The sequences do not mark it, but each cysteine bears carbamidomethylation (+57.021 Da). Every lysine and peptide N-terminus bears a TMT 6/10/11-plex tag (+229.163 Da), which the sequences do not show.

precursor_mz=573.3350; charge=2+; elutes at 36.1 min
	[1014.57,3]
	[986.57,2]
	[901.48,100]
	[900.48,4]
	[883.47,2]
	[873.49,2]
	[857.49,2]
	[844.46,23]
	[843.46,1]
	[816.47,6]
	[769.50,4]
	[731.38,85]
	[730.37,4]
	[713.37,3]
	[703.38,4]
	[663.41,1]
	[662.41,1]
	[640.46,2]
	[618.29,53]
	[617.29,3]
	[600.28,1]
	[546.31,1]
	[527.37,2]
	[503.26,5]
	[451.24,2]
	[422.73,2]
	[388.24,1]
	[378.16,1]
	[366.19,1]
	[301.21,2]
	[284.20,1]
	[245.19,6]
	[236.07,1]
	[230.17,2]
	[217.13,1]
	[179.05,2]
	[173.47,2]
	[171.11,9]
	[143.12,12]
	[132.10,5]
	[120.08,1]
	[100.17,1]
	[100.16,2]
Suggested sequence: ASDDLLGLL 0.99
Modified residues: only the fixed ones; Elemental formula: C48[13C]4H89N10[15N]O17; Mass error: +1.0 ppm; Share of listed intensity explained: 88%; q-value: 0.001; Protein match: AP complex subunit beta (CTHT_0019150, G0S302); Neutral mass: 1144.655 Da
Marked peaks: 132.10 -> y1 | 143.12 -> LG-CO internal | 171.11 -> LG internal | 230.17 -> tag ion | 245.19 -> y2 | 284.20 -> y3-H2O | 301.21 -> b1 | 388.24 -> b2 | 503.26 -> b3 | 600.28 -> b4-H2O | 618.29 -> b4 | 703.38 -> a5 | 713.37 -> b5-H2O | 731.38 -> b5 | 816.47 -> a6 | 844.46 -> b6 | 873.49 -> a7 | 883.47 -> b7-H2O | 901.48 -> b7 | 986.57 -> a8 | 1014.57 -> b8

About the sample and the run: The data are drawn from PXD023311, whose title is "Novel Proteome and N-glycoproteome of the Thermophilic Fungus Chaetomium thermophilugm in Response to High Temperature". This one is from Thermochaetoides thermophila. The sample: strain: CGMCC 3.17990; material: mycelium; medium: CCM medium; time: 3 days growth; temperature: 30, 50 and 55 °C mixed in one TMT set; fraction: 12. The proteins were cleaved with trypsin. Peptides were fragmented with HCD and the spectra were recorded on Q Exactive Plus.